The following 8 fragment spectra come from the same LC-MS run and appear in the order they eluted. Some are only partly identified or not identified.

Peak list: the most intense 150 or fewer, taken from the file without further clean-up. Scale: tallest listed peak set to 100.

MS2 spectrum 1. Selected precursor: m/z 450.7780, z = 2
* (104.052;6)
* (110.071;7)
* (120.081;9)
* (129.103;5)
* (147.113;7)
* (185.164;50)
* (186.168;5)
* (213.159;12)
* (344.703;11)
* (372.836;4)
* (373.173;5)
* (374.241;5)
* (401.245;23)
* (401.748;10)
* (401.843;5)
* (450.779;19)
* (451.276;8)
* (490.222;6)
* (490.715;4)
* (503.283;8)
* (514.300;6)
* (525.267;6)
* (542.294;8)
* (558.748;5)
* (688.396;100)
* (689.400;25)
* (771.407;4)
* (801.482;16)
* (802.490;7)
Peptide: VIGKENIK - 0.85
Peak labels:
* 129.103 = y1-H2O
* 147.113 = y1
* 185.164 = a2
* 186.168 = a2 M+1
* 213.159 = b2
* 344.703 = y6^2+
* 374.241 = y3
* 401.245 = y7^2+
* 401.748 = y7^2+ M+1
* 450.779 = prec^2+
* 451.276 = prec^2+ M+1
* 503.283 = y4
* 688.396 = y6
* 689.400 = y6 M+1
* 801.482 = y7
* 802.490 = y7 M+1

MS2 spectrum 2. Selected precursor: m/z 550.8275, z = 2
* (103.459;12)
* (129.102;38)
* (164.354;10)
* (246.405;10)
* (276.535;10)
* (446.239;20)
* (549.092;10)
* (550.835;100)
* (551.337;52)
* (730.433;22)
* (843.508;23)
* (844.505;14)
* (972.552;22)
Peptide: KELADAGRLK - 0.90
Peak labels:
* 129.102 = y1-H2O
* 730.433 = y7
* 843.508 = y8
* 844.505 = y8 M+1
* 972.552 = y9

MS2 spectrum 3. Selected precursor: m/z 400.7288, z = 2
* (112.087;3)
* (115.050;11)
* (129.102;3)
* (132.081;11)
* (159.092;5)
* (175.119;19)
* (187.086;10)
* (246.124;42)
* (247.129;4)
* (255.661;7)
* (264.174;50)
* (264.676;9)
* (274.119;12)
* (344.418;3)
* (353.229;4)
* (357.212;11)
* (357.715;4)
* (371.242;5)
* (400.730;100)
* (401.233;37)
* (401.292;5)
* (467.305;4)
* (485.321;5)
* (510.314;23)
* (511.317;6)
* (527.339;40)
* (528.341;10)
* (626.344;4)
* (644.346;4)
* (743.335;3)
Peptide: unassigned

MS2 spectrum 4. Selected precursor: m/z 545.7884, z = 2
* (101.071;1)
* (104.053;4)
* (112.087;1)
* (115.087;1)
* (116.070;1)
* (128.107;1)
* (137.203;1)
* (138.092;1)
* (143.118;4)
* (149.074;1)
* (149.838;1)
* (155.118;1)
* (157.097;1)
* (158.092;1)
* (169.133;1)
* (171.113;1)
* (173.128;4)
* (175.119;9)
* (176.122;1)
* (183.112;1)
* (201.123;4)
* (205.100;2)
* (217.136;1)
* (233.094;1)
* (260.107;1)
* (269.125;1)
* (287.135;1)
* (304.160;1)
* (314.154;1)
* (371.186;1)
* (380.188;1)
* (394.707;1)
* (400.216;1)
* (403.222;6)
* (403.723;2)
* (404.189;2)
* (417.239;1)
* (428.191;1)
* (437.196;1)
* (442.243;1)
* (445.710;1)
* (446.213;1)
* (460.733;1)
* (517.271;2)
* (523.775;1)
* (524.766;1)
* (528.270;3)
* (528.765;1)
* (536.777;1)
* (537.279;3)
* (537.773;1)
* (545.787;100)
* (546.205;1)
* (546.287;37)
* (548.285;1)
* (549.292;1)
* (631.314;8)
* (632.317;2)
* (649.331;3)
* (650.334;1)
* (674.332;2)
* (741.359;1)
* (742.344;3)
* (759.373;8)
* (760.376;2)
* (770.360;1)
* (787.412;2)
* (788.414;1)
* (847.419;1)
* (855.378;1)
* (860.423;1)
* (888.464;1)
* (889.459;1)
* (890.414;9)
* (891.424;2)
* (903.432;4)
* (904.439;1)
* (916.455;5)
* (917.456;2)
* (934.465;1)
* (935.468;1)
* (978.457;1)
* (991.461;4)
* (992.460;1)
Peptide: GIDRTMIER - 0.99
Peak labels:
* 104.053 = immonium M
* 112.087 = immonium R-NH3
* 143.118 = a2
* 158.092 = y1-NH3
* 171.113 = b2
* 175.119 = y1
* 176.122 = y1 M+1
* 205.100 = internal-TM-CO
* 233.094 = internal-TM
* 287.135 = y2-NH3
* 304.160 = y2
* 394.707 = y6-NH3^2+
* 400.216 = y3-NH3
* 403.222 = y6^2+
* 403.723 = y6^2+ M+1
* 417.239 = y3
* 442.243 = b4
* 460.733 = y7^2+
* 517.271 = y8^2+
* 536.777 = prec-H2O^2+
* 537.279 = prec-NH3^2+
* 545.787 = prec^2+
* 546.287 = prec^2+ M+1
* 548.285 = y4
* 549.292 = y4 M+1
* 631.314 = y5-H2O
* 632.317 = y5-H2O M+1
* 649.331 = y5
* 650.334 = y5 M+1
* 674.332 = b6
* 787.412 = b7
* 788.414 = b7 M+1
* 888.464 = a8
* 903.432 = y7-NH3
* 904.439 = y7-NH3 M+1
* 916.455 = b8
* 917.456 = b8 M+1
Probable co-eluting peptide: VTMQNLNDR, 2+, precursor 545.77. Ions: b2 201.123, y3 404.189, y6 759.373, y7 890.414, y8 991.461

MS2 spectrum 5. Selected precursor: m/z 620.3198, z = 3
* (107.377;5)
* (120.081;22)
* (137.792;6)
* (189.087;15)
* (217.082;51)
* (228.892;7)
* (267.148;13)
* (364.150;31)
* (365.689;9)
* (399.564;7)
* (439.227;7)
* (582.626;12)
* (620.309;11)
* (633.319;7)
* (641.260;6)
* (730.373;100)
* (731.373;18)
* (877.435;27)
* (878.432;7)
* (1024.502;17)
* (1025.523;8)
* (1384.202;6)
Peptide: no peptide assigned

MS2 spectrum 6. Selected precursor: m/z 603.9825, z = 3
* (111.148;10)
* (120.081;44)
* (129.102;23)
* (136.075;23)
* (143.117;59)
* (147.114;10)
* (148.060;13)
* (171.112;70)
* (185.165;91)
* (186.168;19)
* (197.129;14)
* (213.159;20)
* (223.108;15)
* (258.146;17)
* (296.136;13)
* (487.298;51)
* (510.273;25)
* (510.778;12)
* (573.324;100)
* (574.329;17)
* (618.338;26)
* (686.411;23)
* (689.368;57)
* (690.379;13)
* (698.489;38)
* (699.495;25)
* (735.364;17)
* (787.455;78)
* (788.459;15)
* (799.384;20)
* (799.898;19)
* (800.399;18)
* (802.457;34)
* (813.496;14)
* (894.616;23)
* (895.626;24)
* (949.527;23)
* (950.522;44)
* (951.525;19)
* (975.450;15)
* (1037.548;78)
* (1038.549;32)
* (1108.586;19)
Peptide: VIEGQNGYFIAMPSRK - 0.90
Peak labels:
* 120.081 = immonium F
* 129.102 = y1-H2O
* 136.075 = immonium Y
* 147.114 = y1
* 185.165 = a2
* 186.168 = a2 M+1
* 213.159 = b2
* 487.298 = y4
* 618.338 = y5
* 689.368 = y6
* 799.384 = y14^2+
* 802.457 = y7
* 949.527 = y8
Probable co-eluting peptide: VASYTLPDLTK, 2+, precursor 604.33. Ions: b2 171.112, b3 258.146, y5 573.324, y6 686.411, y7 787.455, y8 950.522, y9 1037.548, y10 1108.586

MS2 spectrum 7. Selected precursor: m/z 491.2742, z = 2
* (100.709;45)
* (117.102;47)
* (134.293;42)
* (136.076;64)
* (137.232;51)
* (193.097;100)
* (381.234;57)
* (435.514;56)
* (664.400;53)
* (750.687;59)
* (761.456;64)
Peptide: GYPLSAFVK - 0.60
Peak labels:
* 136.076 = immonium Y
* 193.097 = a2
* 381.234 = y7^2+
* 664.400 = y6
* 761.456 = y7

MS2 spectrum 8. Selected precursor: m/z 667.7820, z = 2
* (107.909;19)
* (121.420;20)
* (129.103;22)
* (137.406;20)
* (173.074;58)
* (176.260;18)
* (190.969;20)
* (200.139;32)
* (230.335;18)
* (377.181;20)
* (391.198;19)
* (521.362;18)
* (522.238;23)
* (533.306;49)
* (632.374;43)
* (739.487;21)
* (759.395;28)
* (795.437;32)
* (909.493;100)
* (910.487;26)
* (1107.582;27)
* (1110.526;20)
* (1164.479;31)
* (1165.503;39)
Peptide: no reliable match

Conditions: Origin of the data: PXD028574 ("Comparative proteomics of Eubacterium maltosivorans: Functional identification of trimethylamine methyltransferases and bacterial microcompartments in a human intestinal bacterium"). Sample from Eubacterium maltosivorans. Conditions of this sample: material: cells; medium: basal medium with 2.5 g/L peptone and 2.5 g/L yeast extract; treatment: betaine; dose: 20 mM; time: late exponential phase. Digestion was done with trypsin. Spectra were recorded on Orbitrap Exploris 480 using HCD fragmentation.